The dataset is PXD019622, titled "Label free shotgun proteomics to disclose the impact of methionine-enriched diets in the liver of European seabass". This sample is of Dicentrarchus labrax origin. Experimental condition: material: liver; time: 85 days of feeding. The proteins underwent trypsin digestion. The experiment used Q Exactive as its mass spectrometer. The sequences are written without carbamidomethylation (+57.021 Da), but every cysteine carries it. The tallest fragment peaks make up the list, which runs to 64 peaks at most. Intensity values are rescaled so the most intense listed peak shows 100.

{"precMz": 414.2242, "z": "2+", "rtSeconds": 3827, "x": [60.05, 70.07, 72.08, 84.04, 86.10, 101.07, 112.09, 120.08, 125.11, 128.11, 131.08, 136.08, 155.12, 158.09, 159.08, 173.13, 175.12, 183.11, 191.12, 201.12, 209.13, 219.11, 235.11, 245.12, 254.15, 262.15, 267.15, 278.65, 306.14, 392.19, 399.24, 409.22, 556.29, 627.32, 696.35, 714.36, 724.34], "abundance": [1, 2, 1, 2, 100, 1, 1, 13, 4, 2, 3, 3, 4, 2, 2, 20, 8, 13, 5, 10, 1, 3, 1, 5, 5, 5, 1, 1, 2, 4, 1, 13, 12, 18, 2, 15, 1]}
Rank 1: LSAFFSR
Match probability: 0.99
Could also be: none in contention
Modifications: none
Mass error: +0.1 ppm
Intensity explained: 92%
Bonds covered: 6 of 6
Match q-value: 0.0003
Order not shown by the fragments: none
Ions assigned:
| m/z | ion |
|---|---|
| 60.05 | immonium S |
| 86.10 | immonium L/I |
| 112.09 | immonium R-NH3 |
| 120.08 | immonium F |
| 131.08 | SA-CO internal |
| 158.09 | y1-NH3+ |
| 159.08 | SA internal |
| 173.13 | a2+ |
| 175.12 | y1+ |
| 183.11 | b2-H2O+ |
| 191.12 | AF-CO internal |
| 201.12 | b2+ |
| 219.11 | AF internal |
| 235.11 | FS internal |
| 245.12 | y2-NH3+ |
| 254.15 | b3-H2O+ |
| 262.15 | y2+ |
| 278.65 | y4++ |
| 306.14 | SAF internal |
| 392.19 | y3-NH3+ |
| 409.22 | y3+ |
| 556.29 | y4+ |
| 627.32 | y5+ |
| 696.35 | y6-H2O+ |
| 714.36 | y6+ |